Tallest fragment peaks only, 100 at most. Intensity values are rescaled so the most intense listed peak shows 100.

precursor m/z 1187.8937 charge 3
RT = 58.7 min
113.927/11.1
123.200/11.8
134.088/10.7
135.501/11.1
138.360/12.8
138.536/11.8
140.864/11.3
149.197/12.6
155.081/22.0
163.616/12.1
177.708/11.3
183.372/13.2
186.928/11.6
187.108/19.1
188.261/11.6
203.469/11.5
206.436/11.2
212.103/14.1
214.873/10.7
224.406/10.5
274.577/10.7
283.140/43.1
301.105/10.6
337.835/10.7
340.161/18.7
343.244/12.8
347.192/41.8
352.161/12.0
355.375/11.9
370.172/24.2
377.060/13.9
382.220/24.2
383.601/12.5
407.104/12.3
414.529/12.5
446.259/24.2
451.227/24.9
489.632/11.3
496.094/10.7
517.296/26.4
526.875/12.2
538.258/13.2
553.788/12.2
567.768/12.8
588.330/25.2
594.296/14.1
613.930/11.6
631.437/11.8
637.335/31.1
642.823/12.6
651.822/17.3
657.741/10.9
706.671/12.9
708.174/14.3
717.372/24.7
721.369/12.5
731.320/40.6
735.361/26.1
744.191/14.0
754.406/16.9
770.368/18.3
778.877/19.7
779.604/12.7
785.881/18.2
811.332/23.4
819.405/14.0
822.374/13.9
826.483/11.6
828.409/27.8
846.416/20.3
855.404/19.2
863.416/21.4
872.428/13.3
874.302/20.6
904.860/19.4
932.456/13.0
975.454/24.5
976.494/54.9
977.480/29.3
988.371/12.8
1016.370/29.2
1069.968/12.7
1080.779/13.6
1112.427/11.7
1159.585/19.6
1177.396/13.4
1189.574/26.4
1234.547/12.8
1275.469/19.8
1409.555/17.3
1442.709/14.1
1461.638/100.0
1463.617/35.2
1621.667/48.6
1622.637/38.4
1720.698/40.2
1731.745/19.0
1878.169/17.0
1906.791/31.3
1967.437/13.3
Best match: GPTPQRPGANPNPGQSVSVVC[Carbamidomethyl]PMEEEEEAAVAEK [near certain, 99%]
Monoisotopic mass: 3560.6512 Da | Intensity explained: 40% | Backbone bonds with an ion: 17 of 33 | Source protein: Syntaphilin (SNPH, O15079) | Location: 382-415 | Organism: Homo sapiens | Measured neutral mass: 3560.659 Da
Peak labels:
  347.192 y3
  446.259 y4
  517.296 y5
  588.330 y6
  717.372 y7
  846.416 y8
  975.454 y9
  1461.638 y13
  731.320 y13(2+)
  1621.667 y14
  811.332 y14(2+)
  155.081 b2
  637.335 b6
  976.494 b10
  594.296 b12(2+)
  642.823 b13(2+)
  735.361 b15(2+)
  778.877 b16(2+)
  828.409 b17(2+)
  770.368 b16-17(2+)
  819.405 b17-18(2+)
  863.416 b18-17(2+)
  283.140 int. ANP
  340.161 int. PGAN
  370.172 int. PGQS
  382.220 int. PQR

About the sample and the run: The sample originates from Homo sapiens. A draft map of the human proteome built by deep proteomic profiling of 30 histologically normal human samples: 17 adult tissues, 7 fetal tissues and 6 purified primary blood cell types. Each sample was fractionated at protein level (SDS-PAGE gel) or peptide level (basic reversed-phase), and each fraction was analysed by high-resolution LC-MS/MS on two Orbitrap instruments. Sample details: clinical group: histologically normal; time: adult; material: retina; extract: basic reversed-phase peptide fractionation; method: basic reversed-phase fractionation, LTQ Orbitrap Elite; fraction: 22. Digest: trypsin. Fragmentation was done with HCD.